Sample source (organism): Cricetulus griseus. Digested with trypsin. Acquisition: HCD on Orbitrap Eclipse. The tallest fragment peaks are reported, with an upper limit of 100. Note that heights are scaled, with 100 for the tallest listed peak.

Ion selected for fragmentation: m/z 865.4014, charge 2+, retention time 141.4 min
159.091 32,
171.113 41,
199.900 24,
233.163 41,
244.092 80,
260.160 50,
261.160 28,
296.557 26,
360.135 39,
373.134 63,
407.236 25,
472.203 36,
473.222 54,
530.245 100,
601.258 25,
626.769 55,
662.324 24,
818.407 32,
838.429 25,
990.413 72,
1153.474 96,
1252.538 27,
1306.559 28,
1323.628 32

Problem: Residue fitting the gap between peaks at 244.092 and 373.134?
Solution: Observed difference: 129.042. Matching residue: glutamate (E). Residue mass: 129.043.

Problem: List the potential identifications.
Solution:
  DQEVNFQEYVAFLGA | firm, 99%

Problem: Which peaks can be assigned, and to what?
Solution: internal-VA (171.11), internal-FL-CO (233.16), b2 (244.09), y3 (260.16), internal-FL (261.16), b3 (373.13), b4 (472.20), b8 (990.41), b9 (1153.47), b10 (1252.54), b11-NH3 (1306.56)

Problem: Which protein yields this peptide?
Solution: Protein S100-A4 (H671_1g1493, A0A061IQJ9), residues 224 to 238; the same sequence is also encoded elsewhere (other genes: 1).

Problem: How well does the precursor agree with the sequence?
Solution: The computed m/z is 865.4070; the error is therefore -6.5 ppm.

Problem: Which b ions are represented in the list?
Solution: b2, b3, b4, b8, b9 and b10.